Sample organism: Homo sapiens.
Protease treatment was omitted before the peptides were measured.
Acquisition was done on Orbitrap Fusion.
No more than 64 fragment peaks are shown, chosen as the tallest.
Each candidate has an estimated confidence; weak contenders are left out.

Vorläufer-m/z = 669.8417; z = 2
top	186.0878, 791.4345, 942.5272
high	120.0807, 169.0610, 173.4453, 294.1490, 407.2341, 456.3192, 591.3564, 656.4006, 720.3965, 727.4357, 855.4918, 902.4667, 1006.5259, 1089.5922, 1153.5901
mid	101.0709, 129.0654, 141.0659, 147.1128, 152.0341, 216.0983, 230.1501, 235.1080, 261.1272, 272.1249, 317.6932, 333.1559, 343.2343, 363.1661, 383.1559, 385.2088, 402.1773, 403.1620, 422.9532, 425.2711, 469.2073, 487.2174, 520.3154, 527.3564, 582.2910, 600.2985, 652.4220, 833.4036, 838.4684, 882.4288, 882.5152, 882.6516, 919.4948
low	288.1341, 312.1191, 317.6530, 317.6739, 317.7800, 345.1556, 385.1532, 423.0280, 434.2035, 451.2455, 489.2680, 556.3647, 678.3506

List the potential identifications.
1) GQFSQAEALLM(ox)K: confident

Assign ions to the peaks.
  101.0709 immonium Q
  120.0807 immonium F
  147.1128 y1
  169.0610 b2-NH3
  186.0878 b2
  216.0983 internal SQ
  230.1501 y2-CH4SO
  235.1080 internal FS
  261.1272 internal LM(ox)
  272.1249 internal AEA
  294.1490 y2
  333.1559 b3
  343.2343 y3-CH4SO
  345.1556 internal QFS-H2O
  363.1661 internal QFS
  385.2088 internal AEAL
  402.1773 b4-H2O
  403.1620 b4-NH3
  407.2341 y3
  434.2035 internal FSQA
  451.2455 y8-H2O^2
  456.3192 y4-CH4SO
  520.3154 y4
  527.3564 y5-CH4SO
  591.3564 y5
  656.4006 y6-CH4SO
  720.3965 y6
  727.4357 y7-CH4SO
  791.4345 y7
  855.4918 y8-CH4SO
  902.4667 y8-NH3
  919.4948 y8
  942.5272 y9-CH4SO
  1006.5259 y9
  1089.5922 y10-CH4SO
  1153.5901 y10

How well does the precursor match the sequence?
The m/z should be 669.8397 in theory, so the error is +2.9 ppm.

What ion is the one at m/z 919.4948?
At m/z 919.4948 the ion is y8, which denotes the last 8 residues (QAEALLMK), charge 1+.

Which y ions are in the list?
y1, y2, y3, y4, y5, y6, y7, y8, y9 and y10.

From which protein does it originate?
12S rRNA N(4)-cytidine methyltransferase METTL15 (METTL15, A6NJ78), residues 144 to 155 (shared; other genes: 1).